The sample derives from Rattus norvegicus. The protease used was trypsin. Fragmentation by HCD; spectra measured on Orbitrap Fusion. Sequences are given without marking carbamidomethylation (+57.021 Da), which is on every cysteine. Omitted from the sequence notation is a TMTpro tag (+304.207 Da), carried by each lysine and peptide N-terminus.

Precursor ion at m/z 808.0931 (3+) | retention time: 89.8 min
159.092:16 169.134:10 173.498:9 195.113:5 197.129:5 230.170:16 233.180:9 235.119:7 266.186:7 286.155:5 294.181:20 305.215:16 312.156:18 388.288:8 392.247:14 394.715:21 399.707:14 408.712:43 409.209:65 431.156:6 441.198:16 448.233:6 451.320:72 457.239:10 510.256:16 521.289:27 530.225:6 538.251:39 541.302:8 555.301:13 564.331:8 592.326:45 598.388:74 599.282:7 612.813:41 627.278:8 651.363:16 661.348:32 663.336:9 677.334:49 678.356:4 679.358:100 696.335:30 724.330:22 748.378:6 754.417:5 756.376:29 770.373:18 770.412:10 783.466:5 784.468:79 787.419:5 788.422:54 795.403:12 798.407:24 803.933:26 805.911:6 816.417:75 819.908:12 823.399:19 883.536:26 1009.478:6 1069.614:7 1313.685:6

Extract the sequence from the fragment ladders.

The 3+ precursor at m/z 808.0931 corresponds to a neutral mass of 2421.257 Da.

y ladder (C-terminus first), start = water + proton (19.018):
y1 451.320: +432.302 = K(+304.21)
y2 598.388: +147.068 = F
y3 784.468: +186.080 = W
y4 883.536: +99.068 = V
y5 1069.614: +186.078 = W
y7 1313.685: +244.071 = a gap, perhaps D + E, or M(+15.99) + P
Final y -> MH+: 1108.58 = a gap of unknown composition

Here is the b series, read from the N-terminus and starting from a proton (1.007):
b1 392.247: +391.240 = S with the terminal +304.21
b2 521.289: +129.042 = E
b3 592.326: +71.037 = A
b4 679.358: +87.032 = S
b5 816.417: +137.059 = H

Between the cleavages of b 816.417 and y 1313.685, by the precursor mass: 293.17 = a gap, perhaps H + R

Putting the steps together: SEASH<293.17><244.071>WVWFK. This is not a full sequence.

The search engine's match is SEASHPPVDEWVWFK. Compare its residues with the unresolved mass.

The gap of 293.17 is PPV, calculated 293.174.
The gap of 244.071 is DE, calculated 244.070.
The whole peptide comes to 2421.261 Da, against 2421.257 measured.

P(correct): 99%
What each peak is: b4 (679.358) | y3 (784.468) | b5 (816.417) | y2 (598.388) | y1 (451.320) | int(PPVD) (409.209) | a5 (788.422) | b10²⁺ (677.334) | b3 (592.326) | b5²⁺ (408.712) | b9²⁺ (612.813) | int(PPVDE) (538.251) | b4-H2O (661.348) | b2 (521.289) | y4 (883.536) | y10²⁺ (803.933) | b5-H2O (798.407) | int(PPVDEW) (724.330) | int(PPV) (294.181) | int(PVD) (312.156) | b11²⁺ (770.373) | imm. W (159.092) | intact tag (305.215) | int(PVDE) (441.198) | a4 (651.363) | b5-H2O²⁺ (399.707) | b1 (392.247) | b8²⁺ (555.301) | b12²⁺ (819.908) | b6²⁺ (457.239) | int(PV-CO) (169.134) | a3 (564.331) | int(PVDEW) (627.278) | y5 (1069.614) | int(HP) (235.119) | int(VDEW) (530.225) | y7 (1313.685) | int(DEW) (431.156) | b6-H2O²⁺ (448.233) | int(PV) (197.129) | int(WV) (286.155) | int(PP) (195.113)